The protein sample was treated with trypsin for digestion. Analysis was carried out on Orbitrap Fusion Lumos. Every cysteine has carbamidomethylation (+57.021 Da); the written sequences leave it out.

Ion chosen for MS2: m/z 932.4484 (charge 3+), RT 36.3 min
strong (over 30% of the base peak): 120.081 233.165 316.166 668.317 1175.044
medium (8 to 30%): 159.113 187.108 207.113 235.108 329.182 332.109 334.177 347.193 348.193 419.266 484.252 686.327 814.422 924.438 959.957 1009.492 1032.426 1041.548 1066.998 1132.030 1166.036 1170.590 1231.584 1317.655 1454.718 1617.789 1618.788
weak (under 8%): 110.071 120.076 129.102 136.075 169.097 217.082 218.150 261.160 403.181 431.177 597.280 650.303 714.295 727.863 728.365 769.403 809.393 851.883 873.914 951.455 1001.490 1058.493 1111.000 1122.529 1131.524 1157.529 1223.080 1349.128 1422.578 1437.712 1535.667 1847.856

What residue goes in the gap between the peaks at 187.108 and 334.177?
Here the gap is 147.069, a match for phenylalanine (F) with its residue mass of 147.068.

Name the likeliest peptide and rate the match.
1) VSFISEDVATEYHFENIKW(+15.99)HEAK (90%)

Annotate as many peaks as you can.
imm(H) = 110.071, imm(F) = 120.081, y1-H2O = 129.102, imm(Y) = 136.075, a2 = 159.113, b2-H2O = 169.097, b2 = 187.108, int(SF-CO) = 207.113, int(SE) = 217.082, y2 = 218.150, int(FI-CO) = 233.165, int(SF) = 235.108, int(FI) = 261.160, b3-H2O = 316.166, y3-H2O = 329.182, int(SED) = 332.109, b3 = 334.177, y3 = 347.193, int(SFI) = 348.193, int(SEDV) = 431.177, y4 = 484.252, int(KW(+15.99)HE) = 597.280, y5-H2O = 668.317, y5 = 686.327, y11++ = 727.863, y11++ isotope = 728.365, y12++ = 809.393, y6 = 814.422, y13++ = 873.914, y14++ = 924.438, y15++ = 959.957, y16++ = 1009.492, y8 = 1041.548, y17-NH3++ = 1058.493, y17++ = 1066.998, y18-H2O++ = 1122.529, y18++ = 1131.524, y18++ isotope = 1132.030, y19-H2O++ = 1166.036, y9 = 1170.590, y19++ = 1175.044, y20-NH3++ = 1223.080, y20++ = 1231.584, y10 = 1317.655, y11 = 1454.718, y12 = 1617.789, y12 isotope = 1618.788, y14 = 1847.856

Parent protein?
Putative carbohydrate metabolism domain-containing protein (PIOMA14_II_0312, A0A0T7AP35), residues 113 to 135; it is shared, with other genes numbering 13.

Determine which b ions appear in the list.
b2 and b3.

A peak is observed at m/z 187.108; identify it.
The ion at m/z 187.108 is b2, corresponding to the first 2 residues (VS), charge 1+.